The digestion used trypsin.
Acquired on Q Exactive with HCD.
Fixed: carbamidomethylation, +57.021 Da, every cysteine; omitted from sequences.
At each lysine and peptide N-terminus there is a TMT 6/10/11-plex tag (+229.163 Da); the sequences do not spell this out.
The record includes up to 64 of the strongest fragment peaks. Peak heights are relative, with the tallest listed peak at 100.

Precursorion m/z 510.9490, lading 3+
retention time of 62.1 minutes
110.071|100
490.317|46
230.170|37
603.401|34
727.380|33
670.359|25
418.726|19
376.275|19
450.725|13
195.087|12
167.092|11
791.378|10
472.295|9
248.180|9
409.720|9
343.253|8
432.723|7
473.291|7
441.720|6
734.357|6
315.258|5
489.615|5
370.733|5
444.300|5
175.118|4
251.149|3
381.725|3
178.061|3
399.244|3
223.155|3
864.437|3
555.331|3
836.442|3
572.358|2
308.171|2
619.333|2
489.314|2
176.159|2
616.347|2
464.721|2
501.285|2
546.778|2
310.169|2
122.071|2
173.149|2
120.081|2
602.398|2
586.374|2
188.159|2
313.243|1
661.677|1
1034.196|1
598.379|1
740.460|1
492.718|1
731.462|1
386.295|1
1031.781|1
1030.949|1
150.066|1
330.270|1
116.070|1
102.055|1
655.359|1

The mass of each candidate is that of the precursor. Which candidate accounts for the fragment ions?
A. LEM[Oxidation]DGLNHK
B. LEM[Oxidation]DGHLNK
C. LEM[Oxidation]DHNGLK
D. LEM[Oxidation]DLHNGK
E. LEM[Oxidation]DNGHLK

Answer B: LEM[Oxidation]DGHLNK. Match counts for b and y ions: 9 for A, 12 for B, 6 for C, 6 for D and 6 for E.

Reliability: high, 99%
Matched peaks: 102.055 -> imm(E); 110.071 -> imm(H); 167.092 -> int(GH-CO); 195.087 -> int(GH); 223.155 -> int(HL-CO); 230.170 -> whole tag; 251.149 -> int(HL); 308.171 -> int(GHL); 315.258 -> a1; 343.253 -> b1; 370.733 -> y4^2; 376.275 -> y1; 399.244 -> y5^2; 444.300 -> a2; 464.721 -> b6^2; 472.295 -> b2; 473.291 -> y2-NH3; 489.615 -> p-CH4SO^3; 490.317 -> y2; 555.331 -> b3-CH4SO; 586.374 -> y3-NH3; 603.401 -> y3; 619.333 -> b3; 670.359 -> b4-CH4SO; 727.380 -> b5-CH4SO; 734.357 -> b4; 740.460 -> y4; 791.378 -> b5; 864.437 -> b6-CH4SO